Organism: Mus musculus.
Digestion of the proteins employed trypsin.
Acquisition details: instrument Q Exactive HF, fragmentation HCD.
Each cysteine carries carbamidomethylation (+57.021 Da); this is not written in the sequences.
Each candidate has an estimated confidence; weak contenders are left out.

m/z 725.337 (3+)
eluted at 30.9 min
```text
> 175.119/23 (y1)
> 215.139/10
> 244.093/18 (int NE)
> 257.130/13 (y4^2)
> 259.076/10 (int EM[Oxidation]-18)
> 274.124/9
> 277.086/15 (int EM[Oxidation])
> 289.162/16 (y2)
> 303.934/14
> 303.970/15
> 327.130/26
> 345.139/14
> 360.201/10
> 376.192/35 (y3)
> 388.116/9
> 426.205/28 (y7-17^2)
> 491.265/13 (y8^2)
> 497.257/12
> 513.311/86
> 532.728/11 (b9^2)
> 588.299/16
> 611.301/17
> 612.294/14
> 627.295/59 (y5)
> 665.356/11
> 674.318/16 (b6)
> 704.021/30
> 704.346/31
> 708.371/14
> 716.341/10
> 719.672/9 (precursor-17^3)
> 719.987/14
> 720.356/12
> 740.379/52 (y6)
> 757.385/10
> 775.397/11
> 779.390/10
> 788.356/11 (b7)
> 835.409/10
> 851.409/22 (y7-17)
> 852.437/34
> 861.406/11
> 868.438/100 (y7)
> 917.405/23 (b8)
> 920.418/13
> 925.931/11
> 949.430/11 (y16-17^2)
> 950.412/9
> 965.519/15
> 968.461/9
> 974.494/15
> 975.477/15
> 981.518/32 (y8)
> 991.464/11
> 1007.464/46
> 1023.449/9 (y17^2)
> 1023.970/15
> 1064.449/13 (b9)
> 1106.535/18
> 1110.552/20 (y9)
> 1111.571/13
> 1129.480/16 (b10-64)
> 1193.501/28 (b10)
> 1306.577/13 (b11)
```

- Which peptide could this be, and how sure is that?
    KMEGDLNEM[Oxidation]EIQLNHSNR	99%

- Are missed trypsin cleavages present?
  Missed after K1; count 1.